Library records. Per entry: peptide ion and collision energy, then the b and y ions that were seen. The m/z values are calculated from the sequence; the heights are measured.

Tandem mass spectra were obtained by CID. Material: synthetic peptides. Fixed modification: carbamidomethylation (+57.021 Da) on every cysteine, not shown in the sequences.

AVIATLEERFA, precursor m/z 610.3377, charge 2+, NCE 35
237.12 150 y(2)
284.20 80 b(3)
355.23 130 b(4)
393.22 120 y(3)
433.22 10 y(7)(2+)
456.28 100 b(5)
468.74 40 y(8)(2+)
492.28 999 b(9)(2+)
522.27 190 y(4)
525.28 230 y(9)(2+)
565.81 430 b(10)(2+)
569.37 150 b(6)
574.82 70 y(10)(2+)
651.31 380 y(5)
698.41 100 b(7)
764.39 190 y(6)
827.45 70 b(8)
865.44 260 y(7)
936.48 150 y(8)
983.55 649 b(9)
1049.56 70 y(9)
1130.62 10 b(10)

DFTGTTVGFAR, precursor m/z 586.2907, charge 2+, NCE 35
175.12 60 y(1)
246.16 170 y(2)
263.10 220 b(2)
325.68 20 y(6)(2+)
364.15 220 b(3)
376.21 30 y(7)(2+)
393.22 310 y(3)
421.17 60 b(4)
450.25 999 y(4)
455.24 390 y(9)(2+)
522.22 200 b(5)
528.78 60 y(10)(2+)
549.31 350 y(5)
623.27 120 b(6)
650.36 410 y(6)
722.34 320 b(7)
751.41 240 y(7)
779.36 160 b(8)
808.43 589 y(8)
909.48 659 y(9)
926.43 140 b(9)
997.46 80 b(10)

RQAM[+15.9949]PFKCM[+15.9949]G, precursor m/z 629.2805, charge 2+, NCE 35
223.07 40 y(2)
285.17 50 b(2)
300.65 70 b(5)(2+)
356.20 90 b(3)
374.18 10 b(6)(2+)
383.11 699 y(3)
438.23 10 b(7)(2+)
487.20 90 y(8)(2+)
503.24 969 b(4)
511.20 310 y(4)
518.25 519 b(8)(2+)
551.23 110 y(9)(2+)
591.76 350 b(9)(2+)
600.29 90 b(5)
658.27 40 y(5)
747.36 440 b(6)
755.32 669 y(6)
875.46 999 b(7)
902.36 60 y(7)
973.39 50 y(8)
1035.49 110 b(8)
1101.45 20 y(9)

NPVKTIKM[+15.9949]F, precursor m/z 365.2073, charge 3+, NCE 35
166.09 189 y(1)
212.10 54 b(2)
311.17 27 b(3)
313.12 54 y(2)
327.20 675 b(6)(2+)
328.18 54 y(5)(2+)
392.23 54 y(6)(2+)
441.22 162 y(3)
441.76 270 y(7)(2+)
464.77 135 b(8)(2+)
490.29 999 y(8)(2+)

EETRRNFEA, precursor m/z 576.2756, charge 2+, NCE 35
336.67 30 b(5)(2+)
393.70 100 b(6)(2+)
396.71 10 y(6)(2+)
447.23 999 y(7)(2+)
467.23 70 b(7)(2+)
511.75 400 y(8)(2+)
516.24 30 b(4)
531.75 430 b(8)(2+)
636.31 60 y(5)
672.34 20 b(5)

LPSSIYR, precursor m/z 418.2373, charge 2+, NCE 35
175.12 10 y(1)
211.14 120 b(2)
298.18 20 b(3)
313.17 20 y(5)(2+)
338.18 40 y(2)
361.70 999 y(6)(2+)
451.27 30 y(3)
538.30 50 y(4)
625.33 310 y(5)
722.38 110 y(6)

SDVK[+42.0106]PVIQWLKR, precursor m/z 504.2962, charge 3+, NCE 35
175.12 40 y(1)
203.07 80 b(2)
285.15 20 b(5)(2+)
302.13 90 b(3)
303.21 20 y(2)
334.68 10 b(6)(2+)
365.72 10 y(5)(2+)
391.23 30 b(7)(2+)
416.30 20 y(3)
422.26 40 y(6)(2+)
455.26 10 b(8)(2+)
472.24 220 b(4)
520.32 859 y(8)(2+)
602.38 30 y(4)
604.84 10 b(10)(2+)
605.38 999 y(9)(2+)
654.91 929 y(10)(2+)
668.36 20 b(6)
668.88 10 b(11)(2+)
712.42 50 y(11)(2+)
730.44 130 y(5)
781.45 40 b(7)
843.52 20 y(6)
1039.64 10 y(8)

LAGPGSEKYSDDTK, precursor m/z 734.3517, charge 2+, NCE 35
248.16 160 y(2)
363.19 100 y(3)
370.70 10 b(8)(2+)
428.71 20 y(7)(2+)
452.23 20 b(9)(2+)
478.21 30 y(4)
483.26 10 b(6)
495.75 20 b(10)(2+)
536.74 30 y(9)(2+)
565.25 80 y(5)
610.78 30 b(12)(2+)
612.30 40 b(7)
613.78 210 y(11)(2+)
642.29 999 y(12)(2+)
661.30 80 b(13)(2+)
677.81 270 y(13)(2+)
728.31 80 y(6)
740.39 20 b(8)
856.40 100 y(7)
903.46 60 b(9)
985.45 40 y(8)
990.49 20 b(10)
1072.48 50 y(9)
1105.52 160 b(11)
1129.50 40 y(10)
1220.54 380 b(12)
1226.55 40 y(11)
1283.57 70 y(12)
1321.59 60 b(13)

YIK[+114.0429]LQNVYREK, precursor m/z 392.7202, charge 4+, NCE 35
232.13 20 y(5)(3+)
260.15 60 b(3)(2+)
277.15 100 b(2)
298.16 30 y(4)(2+)
312.83 10 y(7)(3+)
316.69 40 b(4)(2+)
347.70 30 y(5)(2+)
350.53 40 y(8)(3+)
380.72 40 b(5)(2+)
404.72 150 y(6)(2+)
431.58 999 b(9)(3+)
468.75 160 y(7)(2+)
468.94 160 y(10)(3+)
519.29 20 b(3)
525.29 120 y(8)(2+)
595.32 30 y(4)

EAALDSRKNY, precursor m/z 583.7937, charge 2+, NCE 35
182.08 20 y(1)
201.09 50 b(2)
272.12 120 b(3)
296.12 80 y(2)
334.18 70 y(5)(2+)
372.19 30 b(7)(2+)
385.21 20 b(4)
391.69 60 y(6)(2+)
424.22 40 y(3)
436.24 60 b(8)(2+)
448.24 200 y(7)(2+)
483.75 999 y(8)(2+)
493.26 719 b(9)(2+)
500.24 70 b(5)
519.27 430 y(9)(2+)
667.35 519 y(5)
743.37 50 b(7)
782.38 559 y(6)
871.46 210 b(8)
895.46 200 y(7)
966.50 120 y(8)
985.51 10 b(9)